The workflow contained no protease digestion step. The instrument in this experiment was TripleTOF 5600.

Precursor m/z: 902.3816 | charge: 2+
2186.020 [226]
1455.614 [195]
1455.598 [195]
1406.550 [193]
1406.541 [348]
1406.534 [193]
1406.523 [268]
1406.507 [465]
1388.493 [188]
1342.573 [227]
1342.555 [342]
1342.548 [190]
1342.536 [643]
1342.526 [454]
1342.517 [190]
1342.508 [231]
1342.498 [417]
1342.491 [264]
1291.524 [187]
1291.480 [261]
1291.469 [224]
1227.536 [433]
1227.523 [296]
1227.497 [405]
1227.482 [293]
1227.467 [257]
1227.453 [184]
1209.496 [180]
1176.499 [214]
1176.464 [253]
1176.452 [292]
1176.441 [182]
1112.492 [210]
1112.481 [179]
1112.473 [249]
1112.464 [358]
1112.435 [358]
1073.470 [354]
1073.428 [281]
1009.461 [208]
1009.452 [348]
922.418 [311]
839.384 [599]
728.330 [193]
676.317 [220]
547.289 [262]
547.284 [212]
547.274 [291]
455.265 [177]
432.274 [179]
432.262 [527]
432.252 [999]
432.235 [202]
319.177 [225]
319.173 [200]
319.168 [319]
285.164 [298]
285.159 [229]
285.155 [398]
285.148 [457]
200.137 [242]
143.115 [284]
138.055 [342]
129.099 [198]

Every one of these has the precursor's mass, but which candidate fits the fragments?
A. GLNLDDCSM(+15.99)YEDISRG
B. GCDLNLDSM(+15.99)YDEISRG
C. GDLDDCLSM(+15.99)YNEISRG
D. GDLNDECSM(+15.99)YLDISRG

Answer: A
b and y ion matches: 10 for A, 5 for B, 2 for C and 3 for D.

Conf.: secure, 99%
Identified fragments:
| m/z | ion |
|---|---|
| 319.173 | y3 |
| 432.252 | y4 |
| 547.284 | y5 |
| 676.317 | y6 |
| 839.384 | y7 |
| 1073.470 | y9 |
| 1176.464 | y10 |
| 1291.480 | y11 |
| 1406.523 | y12 |
| 285.155 | b3 |
| 922.418 | y8-CH4SO |
| 1009.452 | y9-CH4SO |
| 1112.464 | y10-CH4SO |
| 1227.497 | y11-CH4SO |
| 1342.517 | y12-CH4SO |
| 1388.493 | y12-H2O |
| 1455.598 | y13-CH4SO |